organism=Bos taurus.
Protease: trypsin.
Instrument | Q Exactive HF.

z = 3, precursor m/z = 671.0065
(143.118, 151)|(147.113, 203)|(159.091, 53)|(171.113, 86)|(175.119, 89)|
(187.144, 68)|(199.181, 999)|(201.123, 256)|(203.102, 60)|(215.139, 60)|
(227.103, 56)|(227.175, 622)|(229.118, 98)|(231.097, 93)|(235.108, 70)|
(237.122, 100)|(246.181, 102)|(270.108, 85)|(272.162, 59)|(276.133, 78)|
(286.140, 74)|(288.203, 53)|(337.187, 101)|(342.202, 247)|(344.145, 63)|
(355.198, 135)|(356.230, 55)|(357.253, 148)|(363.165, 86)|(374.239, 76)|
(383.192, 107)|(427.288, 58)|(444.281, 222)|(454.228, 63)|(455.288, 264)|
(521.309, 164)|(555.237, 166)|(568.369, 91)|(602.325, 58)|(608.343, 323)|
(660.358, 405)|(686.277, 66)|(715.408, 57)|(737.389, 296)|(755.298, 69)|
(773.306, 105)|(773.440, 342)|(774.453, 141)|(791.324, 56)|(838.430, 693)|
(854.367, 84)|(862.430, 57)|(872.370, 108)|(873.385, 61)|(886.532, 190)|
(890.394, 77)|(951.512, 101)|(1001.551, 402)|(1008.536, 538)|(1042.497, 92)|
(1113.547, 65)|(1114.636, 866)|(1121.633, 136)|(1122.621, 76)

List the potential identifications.
EGTIGDMSVLGITESFQVK
Estimated confidence: confident, 99%

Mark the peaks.
- y7, 838.430
- y9, 1008.536
- y5, 608.343
- y6, 737.389
- y1, 147.113
- b6-H2O, 555.237
- y4, 521.309
- b4-H2O, 383.192
- b8-H2O, 773.306
- y2, 246.181
- y8, 951.512
- b11-H2O, 1042.497
- internal SFQ, 363.165
- b3-H2O, 270.108
- b9, 890.394
- y3, 374.239
- internal IGD, 286.140
- b7-H2O, 686.277
- internal GTI, 272.162
- b8, 791.324
- y3-H2O, 356.230
Apparently also in the isolation window: IILDLISESPIK/2 at m/z 670.90, with b2 227.175, y3 357.253, y4 444.281, b4 455.288, b5 568.369, y6 660.358, y7 773.440, y9 1001.551, y10 1114.636